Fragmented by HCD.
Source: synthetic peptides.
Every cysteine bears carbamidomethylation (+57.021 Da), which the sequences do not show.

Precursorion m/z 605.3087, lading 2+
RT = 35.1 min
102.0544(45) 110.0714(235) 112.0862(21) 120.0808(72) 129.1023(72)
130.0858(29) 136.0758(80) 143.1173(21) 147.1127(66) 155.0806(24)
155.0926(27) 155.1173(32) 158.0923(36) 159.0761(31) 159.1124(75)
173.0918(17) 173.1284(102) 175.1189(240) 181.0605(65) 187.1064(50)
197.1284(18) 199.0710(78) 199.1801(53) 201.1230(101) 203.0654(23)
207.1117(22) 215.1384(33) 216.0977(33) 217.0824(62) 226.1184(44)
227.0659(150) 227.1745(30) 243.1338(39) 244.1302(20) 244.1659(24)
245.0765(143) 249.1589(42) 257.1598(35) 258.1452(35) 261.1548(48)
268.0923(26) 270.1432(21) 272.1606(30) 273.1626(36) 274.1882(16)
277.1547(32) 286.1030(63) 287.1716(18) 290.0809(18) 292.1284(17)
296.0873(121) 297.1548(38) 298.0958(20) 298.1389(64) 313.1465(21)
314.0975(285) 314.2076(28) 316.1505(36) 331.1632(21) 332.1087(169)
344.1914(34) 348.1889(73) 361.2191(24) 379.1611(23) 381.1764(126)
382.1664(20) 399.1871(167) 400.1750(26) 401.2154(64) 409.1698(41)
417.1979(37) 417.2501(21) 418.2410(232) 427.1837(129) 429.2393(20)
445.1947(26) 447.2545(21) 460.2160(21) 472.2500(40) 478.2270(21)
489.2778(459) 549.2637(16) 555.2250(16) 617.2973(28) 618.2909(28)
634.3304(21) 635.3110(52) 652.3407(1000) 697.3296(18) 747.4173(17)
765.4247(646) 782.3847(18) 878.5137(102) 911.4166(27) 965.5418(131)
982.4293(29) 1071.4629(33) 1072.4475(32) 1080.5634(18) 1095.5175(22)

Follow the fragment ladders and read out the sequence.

Precursor m/z = 605.3087, charge = 2+, neutral mass = 1208.603 Da.

y ions, from the C-terminus, starting at water plus a proton (19.018):
y1 175.1189: +156.1011 = R
y2 274.1882: +99.0693 = V
y3 361.2191: +87.0309 = S
y4 418.2410: +57.0219 = G
y5 489.2778: +71.0368 = A
y6 652.3407: +163.0629 = Y
y7 765.4247: +113.0840 = L/I
y8 878.5137: +113.0890 = L/I
y9 965.5418: +87.0281 = S
y10 1080.5634: +115.0216 = D
Whole peptide (MH+) minus the last y ion: 129.05 = E

With a proton (1.007) as the starting point, the b ladder from the N-terminus reads:
b2 245.0765: +244.0692 = a gap (could be D + E, or M(+15.99) + P, in either order)
b3 332.1087: +87.0322 = S
b4 445.1947: +113.0860 = L/I

Match: EDSLLYAGSVR, calculated mass 1208.604 Da. The steps do not tell L from I, so the letters chosen there are not shown by the ladders.

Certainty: confident
Peak labels: 652.3407 = y6; 765.4247 = y7; 489.2778 = y5; 314.0975 = b3-H2O; 175.1189 = y1; 418.2410 = y4; 332.1087 = b3; 227.0659 = b2-H2O; 245.0765 = b2; 965.5418 = y9; 427.1837 = b4-H2O; 878.5137 = y8; 173.1284 = internal SL-CO; 201.1230 = internal SL; 136.0758 = imm(Y); 159.1124 = internal SV-CO; 348.1889 = internal LYA; 298.1389 = internal DSL-H2O; 401.2154 = y4-NH3; 217.0824 = a2; 199.1801 = internal LL-CO; 635.3110 = y6-NH3; 187.1064 = internal SV; 102.0544 = a1; 226.1184 = internal GSV-H2O; 249.1589 = internal LY-CO; 472.2500 = y5-NH3; 417.1979 = a4; 158.0923 = y1-NH3; 316.1505 = internal DSL; 257.1598 = y2-NH3; 344.1914 = y3-NH3; 216.0977 = internal AGS; 277.1547 = internal LY; 227.1745 = internal LL; 314.2076 = internal SLL; 445.1947 = b4; 361.2191 = y3; 203.0654 = internal DS; 379.1611 = internal YAGS; 634.3304 = y6-H2O; 112.0862 = imm(R-NH3); 244.1302 = internal GSV; 1080.5634 = y10; 292.1284 = internal YAG; 747.4173 = y7-H2O; 274.1882 = y2